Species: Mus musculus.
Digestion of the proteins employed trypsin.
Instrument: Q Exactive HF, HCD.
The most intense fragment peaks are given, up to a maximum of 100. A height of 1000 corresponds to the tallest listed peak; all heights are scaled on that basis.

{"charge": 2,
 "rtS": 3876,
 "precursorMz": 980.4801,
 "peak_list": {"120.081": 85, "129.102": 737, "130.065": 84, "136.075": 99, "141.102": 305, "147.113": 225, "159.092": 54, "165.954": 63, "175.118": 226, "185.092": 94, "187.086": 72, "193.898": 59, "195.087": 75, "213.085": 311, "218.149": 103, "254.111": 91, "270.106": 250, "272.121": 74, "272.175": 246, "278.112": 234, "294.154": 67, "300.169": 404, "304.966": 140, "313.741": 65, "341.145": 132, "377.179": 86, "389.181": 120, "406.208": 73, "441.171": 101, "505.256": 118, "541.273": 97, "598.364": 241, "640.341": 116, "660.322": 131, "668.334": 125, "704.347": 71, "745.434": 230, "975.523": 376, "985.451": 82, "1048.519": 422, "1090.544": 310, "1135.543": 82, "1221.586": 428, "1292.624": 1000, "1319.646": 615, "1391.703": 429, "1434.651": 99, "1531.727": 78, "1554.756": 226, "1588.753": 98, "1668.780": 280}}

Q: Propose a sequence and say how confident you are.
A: KYNYVAMDTEFPGVVAR [99%]

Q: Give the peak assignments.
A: {"1292.624": "y12", "1391.703": "y13", "1221.586": "y11", "975.523": "y9", "1090.544": "y10", "1668.780": "y15", "598.364": "y6", "278.112": "internal YN", "745.434": "y7", "1554.756": "y14", "175.118": "y1", "668.334": "b5", "389.181": "b3-NH3", "640.341": "a5", "441.171": "internal YNY", "136.075": "imm. Y", "377.179": "internal NYV", "120.081": "imm. F", "985.451": "b8", "406.208": "b3"}

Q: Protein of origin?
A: CCR4-NOT transcription complex subunit 7 (Cnot7, Q60809), residues 33 to 49.

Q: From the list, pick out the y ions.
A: y1, y6, y7, y9, y10, y11, y12, y13, y14 and y15.

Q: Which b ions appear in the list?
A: b3, b5 and b8.